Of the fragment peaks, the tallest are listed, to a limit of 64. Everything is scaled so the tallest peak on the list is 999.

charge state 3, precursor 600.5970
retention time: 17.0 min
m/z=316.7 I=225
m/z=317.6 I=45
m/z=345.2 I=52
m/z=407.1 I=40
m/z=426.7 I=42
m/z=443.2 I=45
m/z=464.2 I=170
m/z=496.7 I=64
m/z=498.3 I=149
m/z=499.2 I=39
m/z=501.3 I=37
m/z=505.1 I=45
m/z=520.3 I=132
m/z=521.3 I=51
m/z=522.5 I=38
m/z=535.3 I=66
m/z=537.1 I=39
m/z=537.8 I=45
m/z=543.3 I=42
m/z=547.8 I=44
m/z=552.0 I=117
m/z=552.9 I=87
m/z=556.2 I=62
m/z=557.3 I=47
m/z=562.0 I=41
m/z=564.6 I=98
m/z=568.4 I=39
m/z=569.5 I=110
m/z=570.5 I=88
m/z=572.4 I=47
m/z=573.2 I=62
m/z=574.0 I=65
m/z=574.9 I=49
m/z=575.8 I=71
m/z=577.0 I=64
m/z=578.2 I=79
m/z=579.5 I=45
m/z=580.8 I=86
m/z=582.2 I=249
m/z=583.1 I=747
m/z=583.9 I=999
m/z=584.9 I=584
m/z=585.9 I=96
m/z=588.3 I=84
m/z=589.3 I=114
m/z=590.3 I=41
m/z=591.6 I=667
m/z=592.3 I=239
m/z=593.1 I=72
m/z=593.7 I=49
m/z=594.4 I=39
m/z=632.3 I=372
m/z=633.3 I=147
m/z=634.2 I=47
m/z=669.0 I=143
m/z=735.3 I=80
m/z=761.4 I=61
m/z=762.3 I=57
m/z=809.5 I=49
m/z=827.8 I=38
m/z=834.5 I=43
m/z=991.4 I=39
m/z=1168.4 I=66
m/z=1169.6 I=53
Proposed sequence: RPDEVPDDDEPAGPM(diox)K
Reliability: high, 85%
Close rivals: something unlisted - very low, 15%
Chemical formula: C73H114N20O31S
Monoisotopic mass: 1798.7680 Da
Mass error: +0.7 ppm
Matched intensity: 20%
Taxon: Homo sapiens
Peak identities:
407.1	y3 +PM(diox)K
464.2	y4 +G
535.3	y5 +A
632.3	y6 +P
316.7	y6++
761.4	y7 +E
991.4	y9 +DD
498.3	b4
809.5	b7 +VPD
520.3	b9++ +DD
1168.4	b10 +E
669.0	b12++ +PA
499.2	b4 isotope
1169.6	b10 isotope

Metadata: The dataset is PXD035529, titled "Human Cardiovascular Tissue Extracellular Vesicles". Experimental condition: organism: Homo sapiens; material: carotid artery tissue extracellular vesicles. The proteins underwent trypsin digestion. Fragmentation: CID; instrument: Orbitrap Fusion Lumos. Fragment m/z values are accurate only to about 0.5.